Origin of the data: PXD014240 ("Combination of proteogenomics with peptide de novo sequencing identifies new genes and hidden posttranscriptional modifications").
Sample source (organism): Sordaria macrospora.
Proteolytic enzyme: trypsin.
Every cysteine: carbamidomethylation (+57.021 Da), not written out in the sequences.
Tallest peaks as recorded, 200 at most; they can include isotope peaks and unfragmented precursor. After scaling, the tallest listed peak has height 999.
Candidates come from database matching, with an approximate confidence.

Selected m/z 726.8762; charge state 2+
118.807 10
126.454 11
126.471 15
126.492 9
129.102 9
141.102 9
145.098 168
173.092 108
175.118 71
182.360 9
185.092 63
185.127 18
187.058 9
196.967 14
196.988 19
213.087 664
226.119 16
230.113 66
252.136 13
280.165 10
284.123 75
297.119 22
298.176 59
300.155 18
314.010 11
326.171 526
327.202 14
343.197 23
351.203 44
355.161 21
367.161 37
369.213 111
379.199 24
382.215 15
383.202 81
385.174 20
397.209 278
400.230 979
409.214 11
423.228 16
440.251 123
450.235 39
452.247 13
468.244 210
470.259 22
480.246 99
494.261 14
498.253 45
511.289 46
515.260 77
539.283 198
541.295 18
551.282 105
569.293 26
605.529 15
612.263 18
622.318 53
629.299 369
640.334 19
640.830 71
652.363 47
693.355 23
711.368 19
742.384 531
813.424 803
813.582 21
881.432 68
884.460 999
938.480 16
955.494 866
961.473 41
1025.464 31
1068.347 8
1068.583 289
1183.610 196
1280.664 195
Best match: TAPDLAAAINDPQR
Confidence: 0.99
Formula: C61H101N19O22
Precursor mass error: +0.7 ppm
Explained intensity: 89%
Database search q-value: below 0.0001
Species: Sordaria macrospora
Residues whose order the peaks leave open: T1-A2, P12-Q13
Annotated peaks: y1 = 175.118, y3 = 400.230, y4 = 515.260, y5 = 629.299, y6 = 742.384, y7 = 813.424, y8 = 884.460, y9 = 955.494, y10 = 1068.583, y11 = 1183.610, y12 = 1280.664, y12(2+) = 640.830, b2 = 173.092, b4 = 385.174, b5 = 498.253, b6 = 569.293, b7 = 640.334, b8 = 711.368, b10 = 938.480, y3-17 = 383.202, y5-17 = 612.263, b3-18 = 252.136, b4-18 = 367.161, b5-18 = 480.246, b6-18 = 551.282, b7-18 = 622.318, b8-18 = 693.355, a2 = 145.098, a5 = 470.259, a6 = 541.295, int PD-28 = 185.092, int LA = 185.127, int PD = 213.087, int PQ = 226.119, int APD = 284.123, int DLA = 300.155, int PDL = 326.171, int LAAA = 327.202, int APDL = 397.209, int PDLAA = 468.244, int PDLAAA = 539.283